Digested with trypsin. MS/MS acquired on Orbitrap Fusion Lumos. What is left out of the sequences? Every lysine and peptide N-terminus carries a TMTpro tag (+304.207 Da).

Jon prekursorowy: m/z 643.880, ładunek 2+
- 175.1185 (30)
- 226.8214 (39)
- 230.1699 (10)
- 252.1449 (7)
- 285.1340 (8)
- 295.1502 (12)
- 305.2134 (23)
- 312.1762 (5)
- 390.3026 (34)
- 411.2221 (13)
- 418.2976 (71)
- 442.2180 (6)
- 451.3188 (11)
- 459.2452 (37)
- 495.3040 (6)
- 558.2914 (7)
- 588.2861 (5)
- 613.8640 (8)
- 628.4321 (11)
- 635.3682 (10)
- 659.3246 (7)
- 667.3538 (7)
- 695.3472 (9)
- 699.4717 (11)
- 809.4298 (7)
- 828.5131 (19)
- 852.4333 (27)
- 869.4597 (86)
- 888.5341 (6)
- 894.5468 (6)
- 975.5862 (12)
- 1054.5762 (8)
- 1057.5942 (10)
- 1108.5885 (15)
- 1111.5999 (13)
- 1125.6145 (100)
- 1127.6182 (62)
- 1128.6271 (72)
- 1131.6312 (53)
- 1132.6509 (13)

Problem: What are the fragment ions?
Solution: y_1 at 175.1185; y_2 at 312.1762; y_3 at 459.2452; y_4 at 588.2861; y_5 at 659.3246; y_7 at 869.4597; b_1 at 418.2976; b_3 at 628.4321; b_4 at 699.4717; b_5 at 828.5131; b_6 at 975.5862; y_2-NH3 at 295.1502; y_3-NH3 at 442.2180; y_7-NH3 at 852.4333; a_1 at 390.3026; p-NH3++ at 635.3682; internal-FH at 285.1340; internal-PLAE at 411.2221; internal-PLAEF at 558.2914; internal-PLAEFH at 695.3472; whole tag at 305.2134

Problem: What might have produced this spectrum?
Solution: LPLAEFHR
Probability correct: 99%